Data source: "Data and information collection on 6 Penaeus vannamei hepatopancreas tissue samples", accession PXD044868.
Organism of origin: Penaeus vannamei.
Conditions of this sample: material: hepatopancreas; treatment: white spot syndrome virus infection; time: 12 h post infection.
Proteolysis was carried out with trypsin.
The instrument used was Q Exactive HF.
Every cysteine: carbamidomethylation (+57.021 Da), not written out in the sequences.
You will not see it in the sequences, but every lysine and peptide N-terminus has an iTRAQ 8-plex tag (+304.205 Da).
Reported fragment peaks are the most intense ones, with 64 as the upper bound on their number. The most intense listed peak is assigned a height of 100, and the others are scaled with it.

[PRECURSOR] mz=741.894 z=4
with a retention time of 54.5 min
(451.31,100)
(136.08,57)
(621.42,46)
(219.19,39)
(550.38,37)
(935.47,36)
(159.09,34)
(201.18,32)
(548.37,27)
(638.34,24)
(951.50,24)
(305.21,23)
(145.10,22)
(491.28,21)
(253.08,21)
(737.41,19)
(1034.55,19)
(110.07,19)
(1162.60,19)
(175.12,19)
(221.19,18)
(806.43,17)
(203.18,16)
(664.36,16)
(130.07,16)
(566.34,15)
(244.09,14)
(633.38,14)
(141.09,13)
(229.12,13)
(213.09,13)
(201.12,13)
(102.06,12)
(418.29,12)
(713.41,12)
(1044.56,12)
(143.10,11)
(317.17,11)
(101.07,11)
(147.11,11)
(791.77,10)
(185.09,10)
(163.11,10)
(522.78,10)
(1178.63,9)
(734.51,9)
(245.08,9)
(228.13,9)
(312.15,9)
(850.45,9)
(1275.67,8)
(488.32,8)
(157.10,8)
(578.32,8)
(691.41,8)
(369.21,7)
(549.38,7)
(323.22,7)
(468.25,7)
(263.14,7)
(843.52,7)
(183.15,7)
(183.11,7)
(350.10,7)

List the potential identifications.
WSLDEVQLSDM(ox)SLQDYIAVK [confident]

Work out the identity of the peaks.
101.07	Q immonium
102.06	E immonium
136.08	Y immonium
159.09	W immonium
350.10	internal SDM(ox)
451.31	y(1)
491.28	b(1)
550.38	y(2)
578.32	b(2)
621.42	y(3)
691.41	b(3)
734.51	y(4)
806.43	b(4)
935.47	b(5)
1034.55	b(6)
1162.60	b(7)
1275.67	b(8)

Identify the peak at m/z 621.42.
Ion: y(3). m/z: 621.42. Corresponds to the last 3 residues (AVK), charge 1+.

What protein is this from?
Small ribosomal subunit protein uS7 domain-containing protein (C7M84_023744, A0A423U2Y2), residues 29 to 48.

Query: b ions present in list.
b1, b2, b3, b4, b5, b6, b7 and b8.

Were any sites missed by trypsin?
No site was missed.